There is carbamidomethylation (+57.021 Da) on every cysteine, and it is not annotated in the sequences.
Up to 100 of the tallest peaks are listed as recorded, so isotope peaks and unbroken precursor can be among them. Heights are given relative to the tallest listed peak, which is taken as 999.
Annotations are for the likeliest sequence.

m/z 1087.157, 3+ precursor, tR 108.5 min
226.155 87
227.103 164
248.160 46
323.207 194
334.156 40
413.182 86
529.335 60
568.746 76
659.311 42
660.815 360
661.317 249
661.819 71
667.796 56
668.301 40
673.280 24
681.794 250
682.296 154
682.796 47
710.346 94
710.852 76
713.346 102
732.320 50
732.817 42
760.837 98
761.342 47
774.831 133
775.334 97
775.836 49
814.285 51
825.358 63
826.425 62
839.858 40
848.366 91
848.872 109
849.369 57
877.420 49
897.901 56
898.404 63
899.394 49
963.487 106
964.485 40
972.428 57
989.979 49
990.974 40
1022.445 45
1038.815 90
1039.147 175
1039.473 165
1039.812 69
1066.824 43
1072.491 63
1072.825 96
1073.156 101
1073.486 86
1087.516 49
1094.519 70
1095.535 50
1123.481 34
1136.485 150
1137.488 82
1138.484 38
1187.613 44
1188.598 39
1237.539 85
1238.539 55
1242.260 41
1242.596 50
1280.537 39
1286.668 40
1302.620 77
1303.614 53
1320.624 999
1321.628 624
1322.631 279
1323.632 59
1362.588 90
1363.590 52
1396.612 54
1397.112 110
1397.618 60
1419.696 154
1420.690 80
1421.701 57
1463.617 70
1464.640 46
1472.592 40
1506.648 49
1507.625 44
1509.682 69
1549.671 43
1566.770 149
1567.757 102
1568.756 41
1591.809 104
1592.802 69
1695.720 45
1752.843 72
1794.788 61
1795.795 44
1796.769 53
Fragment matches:
y2 +TK	248.16
y6	713.35
y7 +L	826.43
y8 +H	963.49
y9 +M	1094.52
y11 +PE	1320.62
y11^2	660.82
y12 +V	1419.70
y12^2	710.35
y13 +F	1566.77
y14 +W	1752.84
b11	1123.48
b12 +N	1237.54
b13^2 +P	667.80
b14 +E(+43.99)	1507.63
b26^2	1506.65
y11-H2O	1302.62
int. PK	226.16
int. PE	227.10
int. PPK	323.21
int. WF	334.16
y11^2+i	661.32
y11^2+2i	661.82
b13^2+i	668.30
y12^2+i	710.85
y8+i	964.49
b12+i	1238.54
y11-H2O+i	1303.61
y11+i	1321.63
y11+2i	1322.63
y11+3i	1323.63
y12+i	1420.69
y12+2i	1421.70
Interpretation: TPPKPEDDGGENPE(+43.99)WFVPEMHLSNYTTK (0.70) or TPPKPE(+43.99)DDGGENPEWFVPEMHLSNYTTK (0.15)
The site of the modification is ambiguous.
Precursor neutral mass: 3258.449 Da

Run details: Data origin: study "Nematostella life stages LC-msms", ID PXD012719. The specimen is from Nematostella vectensis. The proteins were cleaved with trypsin. Spectra were recorded on Q Exactive using HCD fragmentation.